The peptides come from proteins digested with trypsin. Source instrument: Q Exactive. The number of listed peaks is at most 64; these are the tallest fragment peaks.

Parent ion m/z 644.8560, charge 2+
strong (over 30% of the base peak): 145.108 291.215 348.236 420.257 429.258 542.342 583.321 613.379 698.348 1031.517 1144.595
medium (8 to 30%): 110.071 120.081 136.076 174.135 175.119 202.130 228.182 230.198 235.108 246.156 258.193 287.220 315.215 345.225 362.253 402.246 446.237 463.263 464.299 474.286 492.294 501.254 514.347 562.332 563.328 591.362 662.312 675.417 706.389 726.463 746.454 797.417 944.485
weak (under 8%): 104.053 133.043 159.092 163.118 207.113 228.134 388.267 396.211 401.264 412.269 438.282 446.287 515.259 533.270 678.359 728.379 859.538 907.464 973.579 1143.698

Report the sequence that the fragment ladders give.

The precursor sits at m/z 644.8560 with charge 2+, so the neutral mass is 1287.697 Da.

Reading the y ions from the C-terminus, with water plus a proton (19.018) as the start:
y1 291.215: +272.197 = K(+144.10)
y2 420.257: +129.042 = E
y3 583.321: +163.064 = Y
y4 698.348: +115.027 = D
y5 797.417: +99.069 = V
y6 944.485: +147.068 = F
y7 1031.517: +87.032 = S
Mass difference, last y ion to MH+: 257.19 = L/I with the terminal +144.10

b-ion series, N-terminus onward, starting at 1.007 (a proton):
b1 258.193: +257.186 = L/I with the terminal +144.10
b2 345.225: +87.032 = S
b3 492.294: +147.069 = F
b4 591.362: +99.068 = V
b5 706.389: +115.027 = D
Step from the last b ion to MH+ less water: 564.31 = residues not identified by this step

Spectrum assigned to [+144.1021]-LSFVDYEK[+144.1021] (calc. 1287.695 Da). The masses do not tell L from I, so that choice is not read from the ladders.

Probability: 99%
Ions assigned: imm. F at 120.08 | imm. Y at 136.08 | intact tag at 145.11 | a1 at 230.20 | b1 at 258.19 | y1 at 291.22 | b2 at 345.23 | y2-H2O at 402.25 | y2 at 420.26 | a3 at 464.30 | b3-H2O at 474.29 | b3 at 492.29 | y3 at 583.32 | b4 at 591.36 | y4 at 698.35 | b5 at 706.39 | y5 at 797.42 | y6 at 944.49 | y7 at 1031.52